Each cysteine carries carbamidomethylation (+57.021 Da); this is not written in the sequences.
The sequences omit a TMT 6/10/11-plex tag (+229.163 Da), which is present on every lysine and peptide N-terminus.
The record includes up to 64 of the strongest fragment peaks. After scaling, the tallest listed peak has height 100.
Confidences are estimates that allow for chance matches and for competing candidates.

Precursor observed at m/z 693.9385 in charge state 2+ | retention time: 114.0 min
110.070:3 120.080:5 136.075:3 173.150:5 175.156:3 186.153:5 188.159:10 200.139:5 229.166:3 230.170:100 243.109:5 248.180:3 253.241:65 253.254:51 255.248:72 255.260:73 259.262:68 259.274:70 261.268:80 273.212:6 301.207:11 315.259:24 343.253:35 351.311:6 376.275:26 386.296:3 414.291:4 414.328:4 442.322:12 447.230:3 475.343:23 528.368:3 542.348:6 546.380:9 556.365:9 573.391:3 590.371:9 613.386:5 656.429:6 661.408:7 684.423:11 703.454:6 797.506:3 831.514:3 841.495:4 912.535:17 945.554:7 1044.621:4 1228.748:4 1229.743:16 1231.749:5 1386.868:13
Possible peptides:
* LVNQLDVK | 0.99
Elemental formula: C57[13C]8H113N13[15N]2O17 | Theoretical neutral mass: 1385.8648 Da | Matched intensity: 34% | Bonds covered: 7 of 7 | Source protein: Mitochondrial proton/calcium exchanger protein (MGAL_10B055056, A0A8B6GYG8) | Residues: 626-633 | Order not fixed by the main ion series: none
Assignments:
- 376.275: y1
- 475.343: y2
- 590.371: y3
- 703.454: y4
- 831.514: y5
- 945.554: y6
- 1044.621: y7
- 343.253: b1
- 442.322: b2
- 556.365: b3
- 684.423: b4
- 797.506: b5
- 912.535: b6
- 315.259: a1
- 414.328: a2
- 528.368: a3
- 656.429: a4
- 1386.868: prec
- 230.170: tag ion

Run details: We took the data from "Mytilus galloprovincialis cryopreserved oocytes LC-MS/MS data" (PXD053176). Organism of origin: Mytilus galloprovincialis. Sample conditions: material: oocytes; multiplexed conditions: seawater control, DMSO 1.5 M, ethylene glycol 1.5 M, each cryoprotectant with flash freezing or monitored slow freezing; fraction: 5. The protease here was trypsin. Acquired on LTQ Orbitrap Elite.